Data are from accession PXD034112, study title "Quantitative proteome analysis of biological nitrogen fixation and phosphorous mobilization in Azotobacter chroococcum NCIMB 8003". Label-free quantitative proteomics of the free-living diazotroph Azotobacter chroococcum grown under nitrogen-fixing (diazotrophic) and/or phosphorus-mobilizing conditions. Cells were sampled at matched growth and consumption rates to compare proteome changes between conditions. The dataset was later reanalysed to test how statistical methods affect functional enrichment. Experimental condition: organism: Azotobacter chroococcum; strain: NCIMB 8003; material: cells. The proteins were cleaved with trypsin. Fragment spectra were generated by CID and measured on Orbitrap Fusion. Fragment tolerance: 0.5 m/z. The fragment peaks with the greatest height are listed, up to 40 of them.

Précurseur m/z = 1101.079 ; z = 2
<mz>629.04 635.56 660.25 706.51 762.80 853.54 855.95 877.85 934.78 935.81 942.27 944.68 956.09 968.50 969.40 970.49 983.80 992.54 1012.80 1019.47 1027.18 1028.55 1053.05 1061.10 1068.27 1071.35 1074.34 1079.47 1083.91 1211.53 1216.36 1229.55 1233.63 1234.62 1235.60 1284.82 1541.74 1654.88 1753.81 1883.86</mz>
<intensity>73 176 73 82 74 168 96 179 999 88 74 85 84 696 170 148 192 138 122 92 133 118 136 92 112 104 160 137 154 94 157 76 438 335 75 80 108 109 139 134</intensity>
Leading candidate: AFDHRLIDQSTQEIVETAK
Match probability: 99%
Alternative assignments: none
Modifications: none
Share of listed intensity explained: 53%
Bonds covered: 8 of 18
Observed mass: 2200.143 Da
Order not shown by the fragments: A1-D3, H4-I7, Q9-T11, Q12-E13, T17-K19
Peak labels: 660.25 y6; 1233.63 y11; 934.78 y16++; 853.54 b7; 968.50 b8; 1284.82 b11; 1541.74 b13; 1654.88 b14; 1753.81 b15; 942.27 b16++; 1079.47 b9-NH3; 969.40 b8 isotope; 1234.62 y11 isotope